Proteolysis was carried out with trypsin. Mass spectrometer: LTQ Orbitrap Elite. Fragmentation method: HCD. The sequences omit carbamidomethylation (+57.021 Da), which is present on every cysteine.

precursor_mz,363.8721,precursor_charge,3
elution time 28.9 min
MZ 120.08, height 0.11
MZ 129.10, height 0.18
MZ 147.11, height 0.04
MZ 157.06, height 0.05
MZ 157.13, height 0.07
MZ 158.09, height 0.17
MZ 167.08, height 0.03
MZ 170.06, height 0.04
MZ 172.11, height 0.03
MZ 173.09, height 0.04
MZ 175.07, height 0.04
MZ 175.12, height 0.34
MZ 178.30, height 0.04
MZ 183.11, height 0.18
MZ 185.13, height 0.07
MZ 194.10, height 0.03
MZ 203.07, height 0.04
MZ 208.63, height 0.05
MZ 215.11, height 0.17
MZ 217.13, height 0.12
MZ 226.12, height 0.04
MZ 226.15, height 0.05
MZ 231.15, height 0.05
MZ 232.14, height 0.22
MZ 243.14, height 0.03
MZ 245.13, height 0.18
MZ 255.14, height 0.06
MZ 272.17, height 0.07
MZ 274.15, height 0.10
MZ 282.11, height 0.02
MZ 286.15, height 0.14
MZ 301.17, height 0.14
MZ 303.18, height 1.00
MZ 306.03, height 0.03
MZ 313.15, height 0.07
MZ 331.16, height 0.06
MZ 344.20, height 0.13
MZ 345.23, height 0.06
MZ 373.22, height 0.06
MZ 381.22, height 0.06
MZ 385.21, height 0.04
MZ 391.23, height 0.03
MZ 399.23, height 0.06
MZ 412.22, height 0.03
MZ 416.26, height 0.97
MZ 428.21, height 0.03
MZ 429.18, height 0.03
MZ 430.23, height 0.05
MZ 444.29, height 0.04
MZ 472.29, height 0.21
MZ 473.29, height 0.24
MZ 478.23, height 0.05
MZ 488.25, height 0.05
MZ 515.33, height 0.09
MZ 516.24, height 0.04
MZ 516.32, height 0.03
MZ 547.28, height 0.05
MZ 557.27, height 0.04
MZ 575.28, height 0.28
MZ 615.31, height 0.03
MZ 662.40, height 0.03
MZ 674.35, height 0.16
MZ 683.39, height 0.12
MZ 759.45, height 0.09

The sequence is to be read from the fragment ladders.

The precursor, m/z 363.8721 with charge state 3+, has neutral mass 1088.594 Da.

y series, reading in from the C-terminus, initial value water plus a proton (19.018):
y1 175.12: +156.10 = R
y2 232.14: +57.02 = G
y3 303.18: +71.04 = A
y4 416.26: +113.08 = L/I
y5 515.33: +99.07 = V
y6 662.40: +147.07 = F
y7 759.45: +97.05 = P
Delta (MH+ - last y): 330.15 = a stretch that the mass alone does not identify

b ladder as read from the N-terminus, with a proton (1.007) as the base:
b2 203.07: +202.06 = a gap that fits A + M, or D + S (order open)
b3 331.16: +128.09 = K
b4 428.21: +97.05 = P
b5 575.28: +147.07 = F
b6 674.35: +99.07 = V

That gives (202.06 Da)KPFVLAGR; these steps do not settle the rest. I and L are not distinguished.

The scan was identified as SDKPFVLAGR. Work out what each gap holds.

SD weighs 202.059, for the gap of 202.06.
Peptide mass: 1088.598 Da (calculated).

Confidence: 99%
Identified fragments: immonium F 120.08; LA-28 internal 157.13; y1-17 158.09; a2 175.07; y1 175.12; LA internal 185.13; b2 203.07; y4^2 208.63; y2-17 215.11; PF-28 internal 217.13; KP internal 226.15; y2 232.14; PF internal 245.13; y3-17 286.15; y3 303.18; b3-18 313.15; b3 331.16; PFV internal 344.20; KPF internal 373.22; y4-17 399.23; y4 416.26; b4 428.21; KPFV internal 472.29; DKPF internal 488.25; y5 515.33; a5 547.28; b5-18 557.27; b5 575.28; y6 662.40; b6 674.35; y7 759.45